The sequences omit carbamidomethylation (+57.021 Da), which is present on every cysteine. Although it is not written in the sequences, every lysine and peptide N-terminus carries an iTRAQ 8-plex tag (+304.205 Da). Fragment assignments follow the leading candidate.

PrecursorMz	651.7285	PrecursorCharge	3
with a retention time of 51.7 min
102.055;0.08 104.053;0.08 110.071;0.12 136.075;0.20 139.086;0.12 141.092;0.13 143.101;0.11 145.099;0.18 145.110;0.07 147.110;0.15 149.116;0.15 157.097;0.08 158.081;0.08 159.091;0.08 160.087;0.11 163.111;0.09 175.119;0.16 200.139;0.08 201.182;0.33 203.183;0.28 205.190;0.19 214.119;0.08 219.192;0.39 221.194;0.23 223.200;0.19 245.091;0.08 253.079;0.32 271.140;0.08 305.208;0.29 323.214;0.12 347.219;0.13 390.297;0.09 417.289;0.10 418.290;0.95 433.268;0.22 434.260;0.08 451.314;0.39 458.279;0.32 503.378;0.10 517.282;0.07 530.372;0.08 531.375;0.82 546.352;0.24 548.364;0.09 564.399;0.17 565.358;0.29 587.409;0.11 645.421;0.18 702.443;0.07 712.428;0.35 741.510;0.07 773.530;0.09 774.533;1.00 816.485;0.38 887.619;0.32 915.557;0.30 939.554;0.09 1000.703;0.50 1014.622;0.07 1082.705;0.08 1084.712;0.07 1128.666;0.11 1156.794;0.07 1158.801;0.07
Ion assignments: y1 at 451.314; y2 at 565.358; y3 at 712.428; y5 at 939.554; b1 at 433.268; b2 at 546.352; b3 at 645.421; b4 at 702.443; b5 at 816.485; b6 at 915.557; b7 at 1014.622; b8 at 1128.666; internal-VGN at 271.140
Potential peptides:
1. QIVGNVVNIFNK: firm, 99%
Modified residues: only the fixed ones; Calculated mass: 1952.1669 Da; Share of listed intensity explained: 22%; Bonds covered: 11 of 11; Protein: Innexin (inx, A0A3R7Q1H9); Organism: Penaeus vannamei; Measured neutral mass: 1952.164 Da

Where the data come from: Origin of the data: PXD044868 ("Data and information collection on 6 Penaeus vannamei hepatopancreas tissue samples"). Sample source (organism): Penaeus vannamei. Enzyme: trypsin. The data come from Q Exactive HF.